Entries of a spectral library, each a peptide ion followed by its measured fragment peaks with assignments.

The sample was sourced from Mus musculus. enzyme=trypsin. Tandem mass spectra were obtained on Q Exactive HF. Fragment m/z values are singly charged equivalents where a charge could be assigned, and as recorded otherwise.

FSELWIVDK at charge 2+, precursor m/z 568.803
<p m="1160.540" h="23"/>
<p m="1156.162" h="23"/>
<p m="1135.921" h="24"/>
<p m="1107.126" h="23"/>
<p m="989.530" h="788"/> (y8)
<p m="976.845" h="20"/>
<p m="971.523" h="22"/> (y8-18)
<p m="937.347" h="18"/>
<p m="902.499" h="635"/> (y7)
<p m="773.456" h="464"/> (y6)
<p m="729.393" h="27"/>
<p m="660.372" h="584"/> (y5)
<p m="629.331" h="51"/>
<p m="595.841" h="20"/>
<p m="556.189" h="19"/>
<p m="542.297" h="45"/> (internal ELWI)
<p m="516.244" h="24"/> (internal SELW)
<p m="514.301" h="22"/>
<p m="498.234" h="24"/>
<p m="488.251" h="22"/>
<p m="477.234" h="43"/> (b4)
<p m="474.292" h="326"/> (y4)
<p m="459.223" h="21"/> (b4-18)
<p m="450.740" h="19"/>
<p m="433.481" h="23"/>
<p m="433.122" h="999"/>
<p m="429.213" h="202"/> (internal ELW)
<p m="413.260" h="25"/>
<p m="411.202" h="101"/> (internal ELW-18)
<p m="405.105" h="32"/>
<p m="369.238" h="375"/>
<p m="364.151" h="162"/> (b3)
<p m="361.208" h="561"/> (y3)
<p m="346.140" h="378"/> (b3-18)
<p m="333.091" h="818"/>
<p m="332.105" h="43"/>
<p m="331.105" h="27"/>
<p m="330.166" h="96"/> (internal SEL)
<p m="325.187" h="26"/>
<p m="315.112" h="131"/>
<p m="315.080" h="542"/>
<p m="300.171" h="302"/> (internal LW)
<p m="286.141" h="20"/>
<p m="272.175" h="152"/> (internal LW-28)
<p m="262.140" h="390"/> (y2)
<p m="249.098" h="19"/>
<p m="243.134" h="46"/> (internal EL)
<p m="235.108" h="302"/> (b2)
<p m="219.150" h="23"/>
<p m="217.097" h="264"/> (b2-18)
<p m="217.082" h="93"/> (internal SE)
<p m="207.113" h="635"/> (a2)
<p m="205.097" h="51"/>
<p m="201.123" h="31"/>
<p m="199.181" h="37"/>
<p m="199.071" h="43"/> (internal SE-18)
<p m="189.103" h="24"/>
<p m="177.102" h="96"/>
<p m="175.119" h="27"/>
<p m="162.091" h="196"/>
<p m="159.092" h="238"/> (W immonium)
<p m="157.134" h="20"/>
<p m="149.023" h="31"/>
<p m="147.113" h="176"/> (y1)
ID confidence: 0.99

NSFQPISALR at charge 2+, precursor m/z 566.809
<p m="1477.697" h="53"/>
<p m="1330.628" h="57"/>
<p m="1312.616" h="59"/>
<p m="1201.585" h="119"/>
<p m="1038.523" h="136"/>
<p m="1028.551" h="41"/>
<p m="931.537" h="143"/> (y8)
<p m="925.437" h="195"/>
<p m="908.415" h="18"/>
<p m="907.426" h="31"/>
<p m="796.395" h="74"/>
<p m="784.468" h="224"/> (y7)
<p m="767.442" h="81"/> (y7-17)
<p m="766.456" h="69"/> (y7-18)
<p m="667.354" h="35"/>
<p m="656.409" h="999"/> (y6)
<p m="639.385" h="20"/> (y6-17)
<p m="638.398" h="18"/> (y6-18)
<p m="559.356" h="32"/> (y5)
<p m="553.310" h="17"/>
<p m="477.209" h="12"/> (b4)
<p m="463.223" h="13"/>
<p m="446.273" h="66"/> (y4)
<p m="440.182" h="33"/>
<p m="425.215" h="36"/>
<p m="388.187" h="12"/>
<p m="373.151" h="17"/>
<p m="366.177" h="19"/>
<p m="359.240" h="15"/> (y3)
<p m="349.150" h="163"/> (b3)
<p m="332.124" h="28"/> (b3-17)
<p m="331.140" h="89"/> (b3-18)
<p m="328.709" h="30"/> (y6^2)
<p m="304.130" h="29"/>
<p m="303.145" h="15"/>
<p m="293.113" h="28"/>
<p m="277.154" h="12"/>
<p m="277.118" h="94"/>
<p m="276.134" h="91"/> (internal FQ)
<p m="265.118" h="34"/>
<p m="262.151" h="21"/>
<p m="259.106" h="15"/>
<p m="249.160" h="61"/>
<p m="249.123" h="67"/>
<p m="243.134" h="12"/>
<p m="235.108" h="16"/> (internal SF)
<p m="221.092" h="34"/>
<p m="215.139" h="12"/>
<p m="207.113" h="39"/> (internal SF-28)
<p m="202.082" h="107"/> (b2)
<p m="193.097" h="217"/>
<p m="184.072" h="12"/> (b2-18)
<p m="183.149" h="14"/>
<p m="175.119" h="48"/> (y1)
<p m="174.088" h="67"/> (a2)
<p m="165.103" h="34"/>
<p m="157.061" h="28"/>
ID confidence: 0.99

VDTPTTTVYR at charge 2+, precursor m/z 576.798
<p m="1211.617" h="43"/>
<p m="1134.581" h="31"/>
<p m="1116.568" h="28"/>
<p m="1053.522" h="116"/> (y9)
<p m="1035.511" h="172"/> (y9-18)
<p m="1022.502" h="24"/>
<p m="953.480" h="29"/>
<p m="938.494" h="236"/> (y8)
<p m="935.469" h="21"/>
<p m="920.484" h="221"/> (y8-18)
<p m="902.472" h="38"/>
<p m="894.466" h="27"/>
<p m="877.443" h="57"/>
<p m="859.429" h="35"/>
<p m="837.447" h="999"/> (y7)
<p m="822.385" h="61"/>
<p m="819.435" h="33"/> (y7-18)
<p m="801.428" h="47"/>
<p m="797.412" h="20"/>
<p m="785.429" h="15"/>
<p m="750.379" h="37"/>
<p m="740.394" h="272"/> (y6)
<p m="735.349" h="12"/>
<p m="722.384" h="18"/> (y6-18)
<p m="704.372" h="23"/>
<p m="639.346" h="219"/> (y5)
<p m="539.334" h="44"/>
<p m="538.298" h="107"/> (y4)
<p m="509.254" h="12"/>
<p m="475.301" h="11"/>
<p m="454.236" h="14"/>
<p m="438.734" h="12"/>
<p m="437.251" h="40"/> (y3)
<p m="410.220" h="17"/> (y7-18^2)
<p m="383.193" h="10"/>
<p m="338.182" h="46"/> (y2)
<p m="321.155" h="18"/> (y2-17)
<p m="316.150" h="64"/> (b3)
<p m="314.153" h="13"/>
<p m="298.139" h="10"/> (b3-18)
<p m="282.145" h="34"/>
<p m="270.145" h="11"/>
<p m="268.129" h="10"/>
<p m="238.119" h="12"/>
<p m="219.080" h="18"/>
<p m="217.082" h="40"/> (internal DT)
<p m="215.103" h="228"/> (b2)
<p m="201.123" h="28"/> (internal TV)
<p m="199.144" h="13"/>
<p m="199.108" h="56"/> (internal TP)
<p m="189.087" h="11"/> (internal DT-28)
<p m="187.108" h="79"/> (a2)
<p m="181.097" h="25"/> (internal TP-18)
<p m="175.119" h="59"/> (y1)
<p m="173.129" h="17"/> (internal TV-28)
<p m="171.149" h="18"/>
<p m="171.113" h="50"/> (internal TP-28)
<p m="171.076" h="11"/>
<p m="169.097" h="41"/>
<p m="153.102" h="14"/>
<p m="147.113" h="14"/>
ID confidence: 0.99

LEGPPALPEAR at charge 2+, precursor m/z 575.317
<p m="1037.537" h="20"/>
<p m="1036.549" h="18"/> (y10)
<p m="924.433" h="55"/>
<p m="907.501" h="507"/> (y9)
<p m="900.442" h="20"/>
<p m="860.435" h="38"/>
<p m="851.407" h="35"/>
<p m="850.478" h="544"/> (y8)
<p m="837.455" h="10"/>
<p m="753.426" h="999"/> (y7)
<p m="724.320" h="24"/>
<p m="708.406" h="15"/>
<p m="688.346" h="96"/>
<p m="656.372" h="146"/> (y6)
<p m="652.370" h="12"/>
<p m="585.336" h="104"/> (y5)
<p m="566.331" h="17"/>
<p m="548.292" h="13"/>
<p m="523.767" h="18"/>
<p m="472.252" h="320"/> (y4)
<p m="455.224" h="32"/> (y4-17)
<p m="454.347" h="216"/>
<p m="453.344" h="129"/>
<p m="444.283" h="19"/>
<p m="436.336" h="40"/>
<p m="436.256" h="37"/>
<p m="435.332" h="12"/>
<p m="413.266" h="13"/>
<p m="375.197" h="12"/> (y3)
<p m="323.171" h="45"/> (internal GPPA)
<p m="319.164" h="12"/>
<p m="301.114" h="10"/>
<p m="300.155" h="50"/> (b3)
<p m="266.150" h="18"/> (internal PPA)
<p m="252.134" h="15"/> (internal GPP)
<p m="246.156" h="117"/> (y2)
<p m="244.093" h="10"/>
<p m="243.134" h="92"/> (b2)
<p m="227.176" h="35"/>
<p m="221.129" h="20"/>
<p m="219.080" h="17"/>
<p m="215.139" h="204"/> (a2)
<p m="200.103" h="11"/>
<p m="199.180" h="61"/>
<p m="197.129" h="23"/>
<p m="185.115" h="53"/>
<p m="175.119" h="23"/> (y1)
<p m="173.129" h="14"/>
<p m="171.077" h="32"/>
<p m="155.082" h="114"/> (internal GP)
<p m="147.113" h="44"/>
<p m="143.118" h="10"/>
ID confidence: 0.99